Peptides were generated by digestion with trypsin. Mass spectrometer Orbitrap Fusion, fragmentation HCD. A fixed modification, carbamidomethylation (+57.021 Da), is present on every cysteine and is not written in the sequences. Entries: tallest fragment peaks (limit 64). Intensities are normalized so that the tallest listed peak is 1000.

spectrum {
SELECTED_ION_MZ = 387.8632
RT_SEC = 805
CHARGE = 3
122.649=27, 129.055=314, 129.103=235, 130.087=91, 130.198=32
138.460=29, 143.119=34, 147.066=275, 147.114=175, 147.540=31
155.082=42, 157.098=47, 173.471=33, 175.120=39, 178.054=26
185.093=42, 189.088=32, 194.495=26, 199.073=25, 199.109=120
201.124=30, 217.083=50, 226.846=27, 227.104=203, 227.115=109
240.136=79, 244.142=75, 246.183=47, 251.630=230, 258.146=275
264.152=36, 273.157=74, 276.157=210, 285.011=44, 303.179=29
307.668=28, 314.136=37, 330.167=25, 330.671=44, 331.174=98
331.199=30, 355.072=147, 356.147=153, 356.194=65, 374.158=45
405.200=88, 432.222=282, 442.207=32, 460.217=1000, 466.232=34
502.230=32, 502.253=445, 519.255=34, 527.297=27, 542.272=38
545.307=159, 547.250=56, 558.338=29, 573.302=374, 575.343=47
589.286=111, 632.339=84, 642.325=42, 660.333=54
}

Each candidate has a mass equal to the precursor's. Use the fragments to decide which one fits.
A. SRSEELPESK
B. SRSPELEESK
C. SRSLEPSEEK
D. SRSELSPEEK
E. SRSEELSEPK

D - SRSELSPEEK. How many b and y ions does each candidate match? 4 for A, 3 for B, 7 for C, 12 for D and 4 for E.

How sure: near certain, 99%
Fragment matches: 147.114 -> y1, 276.157 -> y2, 405.200 -> y3, 502.253 -> y4, 251.630 -> y4++, 589.286 -> y5, 244.142 -> b2, 331.174 -> b3, 460.217 -> b4, 573.302 -> b5, 660.333 -> b6, 330.671 -> b6++, 129.103 -> y1-H2O, 130.087 -> y1-NH3, 258.146 -> y2-H2O, 227.115 -> b2-NH3, 442.207 -> b4-H2O, 642.325 -> b6-H2O, 303.179 -> a3, 432.222 -> a4, 545.307 -> a5, 632.339 -> a6, 157.098 -> internal SP-CO, 185.093 -> internal SP, 189.088 -> internal SE-CO, 199.073 -> internal SE-H2O, 199.109 -> internal PE-CO, 201.124 -> internal LS, 217.083 -> internal SE, 227.104 -> internal PE, 314.136 -> internal SPE, 330.167 -> internal SEL, 356.147 -> internal PEE